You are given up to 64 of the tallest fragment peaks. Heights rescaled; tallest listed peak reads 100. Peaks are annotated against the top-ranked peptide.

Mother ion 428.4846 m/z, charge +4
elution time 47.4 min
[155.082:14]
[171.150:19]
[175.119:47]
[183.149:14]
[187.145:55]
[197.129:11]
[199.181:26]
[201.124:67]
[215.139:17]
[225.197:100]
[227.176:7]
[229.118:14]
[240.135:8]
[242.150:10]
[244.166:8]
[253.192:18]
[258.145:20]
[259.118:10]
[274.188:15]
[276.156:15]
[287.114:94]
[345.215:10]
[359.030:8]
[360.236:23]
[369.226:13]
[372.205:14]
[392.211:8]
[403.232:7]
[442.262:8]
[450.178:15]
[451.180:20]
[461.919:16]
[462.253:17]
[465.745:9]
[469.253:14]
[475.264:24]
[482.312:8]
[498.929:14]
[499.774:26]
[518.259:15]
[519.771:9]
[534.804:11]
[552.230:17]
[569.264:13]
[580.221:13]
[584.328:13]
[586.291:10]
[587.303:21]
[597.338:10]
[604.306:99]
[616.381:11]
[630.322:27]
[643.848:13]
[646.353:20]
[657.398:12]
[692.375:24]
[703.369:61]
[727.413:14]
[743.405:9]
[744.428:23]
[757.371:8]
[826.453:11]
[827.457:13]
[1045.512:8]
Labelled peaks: 171.150 (a2) | 175.119 (y1) | 274.188 (y2) | 392.211 (y6(2+)) | 403.232 (y3) | 461.919 (y11(3+)) | 462.253 (y11(3+) 13C) | 465.745 (y7(2+)) | 518.259 (y4) | 587.303 (y9(2+)) | 597.338 (b10(2+)) | 643.848 (y10(2+)) | 646.353 (y5) | 692.375 (y11(2+)) | 1045.512 (y8)
What it could be:
1) VVEPLKDFHKDEVR | 99%
PTMs: none
Molecular formula: C77H123N21O23
Calculated monoisotopic mass: 1709.9101 Da
Precursor mass error: -0.5 ppm
Share of listed intensity explained: 19%
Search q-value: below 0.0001
Measured neutral mass: 1709.909 Da
Order taken from the database: V1-E3

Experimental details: Source organism: Bombyx mori. Sample conditions: material: whole animal; time: pupa, day 3 post-pupation; stage: pupa. Digest: trypsin. How were the spectra acquired? On Orbitrap Exploris 480, using HCD.